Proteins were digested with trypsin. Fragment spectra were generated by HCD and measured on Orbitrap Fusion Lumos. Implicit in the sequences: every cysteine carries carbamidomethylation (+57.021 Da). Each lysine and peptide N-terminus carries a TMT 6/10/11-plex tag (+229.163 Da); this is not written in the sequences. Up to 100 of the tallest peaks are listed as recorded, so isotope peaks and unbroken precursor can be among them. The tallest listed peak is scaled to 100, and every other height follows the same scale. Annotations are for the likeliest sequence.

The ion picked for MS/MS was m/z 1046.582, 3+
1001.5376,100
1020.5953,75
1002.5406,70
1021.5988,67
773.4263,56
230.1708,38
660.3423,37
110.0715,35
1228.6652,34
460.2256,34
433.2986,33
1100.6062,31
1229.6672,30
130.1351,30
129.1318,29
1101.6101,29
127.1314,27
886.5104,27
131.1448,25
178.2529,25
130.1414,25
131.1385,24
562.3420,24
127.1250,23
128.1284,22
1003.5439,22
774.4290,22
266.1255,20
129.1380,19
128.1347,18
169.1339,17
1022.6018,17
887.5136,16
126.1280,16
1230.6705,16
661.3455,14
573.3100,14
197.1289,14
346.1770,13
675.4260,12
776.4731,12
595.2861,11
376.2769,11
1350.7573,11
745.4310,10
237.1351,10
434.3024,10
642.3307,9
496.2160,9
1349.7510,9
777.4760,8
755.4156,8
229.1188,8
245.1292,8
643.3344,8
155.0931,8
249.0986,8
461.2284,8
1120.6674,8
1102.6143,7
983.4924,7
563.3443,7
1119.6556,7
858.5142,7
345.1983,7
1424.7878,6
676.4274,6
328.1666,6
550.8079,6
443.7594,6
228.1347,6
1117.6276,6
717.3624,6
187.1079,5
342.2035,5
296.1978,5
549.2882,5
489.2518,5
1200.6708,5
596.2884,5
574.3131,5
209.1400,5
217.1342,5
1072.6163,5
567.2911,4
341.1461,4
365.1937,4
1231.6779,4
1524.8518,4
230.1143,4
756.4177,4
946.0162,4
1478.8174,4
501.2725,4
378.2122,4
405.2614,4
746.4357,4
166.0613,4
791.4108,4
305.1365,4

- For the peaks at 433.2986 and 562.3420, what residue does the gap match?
  They sit 129.0434 apart, and that matches glutamate (E) (residue mass 129.0426).

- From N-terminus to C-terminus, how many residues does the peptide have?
  24 residues.

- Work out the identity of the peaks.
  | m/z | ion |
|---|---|
| 110.0715 | Imm-H |
| 126.1280 | reporter ion |
| 127.1250 | reporter ion |
| 127.1314 | reporter ion |
| 128.1284 | reporter ion |
| 128.1347 | reporter ion |
| 129.1318 | reporter ion |
| 129.1380 | reporter ion |
| 130.1351 | reporter ion |
| 130.1414 | reporter ion |
| 131.1385 | reporter ion |
| 131.1448 | reporter ion |
| 169.1339 | int PV-CO |
| 197.1289 | int PV |
| 209.1400 | int VH-CO |
| 217.1342 | int PF-CO |
| 228.1347 | int VQ |
| 229.1188 | int DL |
| 230.1143 | int QT |
| 230.1708 | cleaved tag |
| 237.1351 | int VH |
| 245.1292 | int PF |
| 266.1255 | int HQ |
| 296.1978 | int PVV |
| 328.1666 | int PFT-H2O |
| 342.2035 | int LID |
| 345.1983 | b1+ |
| 346.1770 | int PFT |
| 365.1937 | int VHQ |
| 376.2769 | y1+ |
| 433.2986 | y2+ |
| 434.3024 | y2+ 13C |
| 460.2256 | b2+ |
| 461.2284 | b2+ 13C |
| 496.2160 | int HQTE |
| 562.3420 | y3+ |
| 563.3443 | y3+ 13C |
| 573.3100 | b3+ |
| 574.3131 | b3+ 13C |
| 642.3307 | b4-H2O+ |
| 660.3423 | b4+ |
| 661.3455 | b4+ 13C |
| 675.4260 | y4+ |
| 676.4274 | y4+ 13C |
| 745.4310 | a5+ |
| 746.4357 | a5+ 13C |
| 755.4156 | b5-H2O+ |
| 756.4177 | b5-H2O+ 13C |
| 773.4263 | b5+ |
| 774.4290 | b5+ 13C |
| 776.4731 | y5+ |
| 777.4760 | y5+ 13C |
| 858.5142 | a6+ |
| 886.5104 | b6+ |
| 887.5136 | b6+ 13C |
| 1001.5376 | b7+ |
| 1002.5406 | b7+ 13C |
| 1003.5439 | b7+ 13C2 |
| 1020.5953 | y7+ |
| 1021.5988 | y7+ 13C |
| 1022.6018 | y7+ 13C2 |
| 1072.6163 | a8+ |
| 1100.6062 | b8+ |
| 1101.6101 | b8+ 13C |
| 1102.6143 | b8+ 13C2 |
| 1119.6556 | y8+ |
| 1120.6674 | y8+ 13C |
| 1200.6708 | a9+ |
| 1228.6652 | b9+ |
| 1229.6672 | b9+ 13C |
| 1230.6705 | b9+ 13C2 |
| 1231.6779 | b9+ 13C3 |
| 1349.7510 | y10+ |
| 1350.7573 | y10+ 13C |
| 1424.7878 | b11+ |

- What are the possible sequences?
  DDLSLIDVQPVVHQTEVPFTIEGK
Confidence: 99%